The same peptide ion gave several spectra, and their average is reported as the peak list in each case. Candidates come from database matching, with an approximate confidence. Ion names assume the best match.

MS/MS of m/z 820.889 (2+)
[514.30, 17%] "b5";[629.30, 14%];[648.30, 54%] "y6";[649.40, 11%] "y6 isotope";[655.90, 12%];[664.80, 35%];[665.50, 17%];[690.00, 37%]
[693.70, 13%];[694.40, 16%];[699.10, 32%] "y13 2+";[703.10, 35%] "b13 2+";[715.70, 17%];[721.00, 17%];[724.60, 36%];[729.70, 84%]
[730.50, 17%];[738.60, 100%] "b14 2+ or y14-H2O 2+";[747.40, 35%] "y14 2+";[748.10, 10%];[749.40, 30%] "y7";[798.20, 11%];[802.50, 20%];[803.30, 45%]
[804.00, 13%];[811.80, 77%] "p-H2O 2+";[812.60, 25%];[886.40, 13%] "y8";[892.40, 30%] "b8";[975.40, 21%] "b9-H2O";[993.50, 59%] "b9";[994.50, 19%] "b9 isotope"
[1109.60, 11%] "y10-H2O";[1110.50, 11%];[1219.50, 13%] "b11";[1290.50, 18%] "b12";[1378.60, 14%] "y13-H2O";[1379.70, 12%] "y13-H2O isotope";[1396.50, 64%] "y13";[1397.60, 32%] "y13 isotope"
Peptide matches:
1. FPPGDQLHTPEANAF (very high)
Formula: C75H105N19O23
Bonds covered: 9 of 14
Protein match: Lysine--tRNA ligase, cytoplasmic (krs1, Q9UUE6)
Location: 412-426
Protein's organism: Schizosaccharomyces pombe

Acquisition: The specimen is from Schizosaccharomyces pombe. The peptide ions were fragmented by CID. Fragment m/z values are accurate only to about 0.5.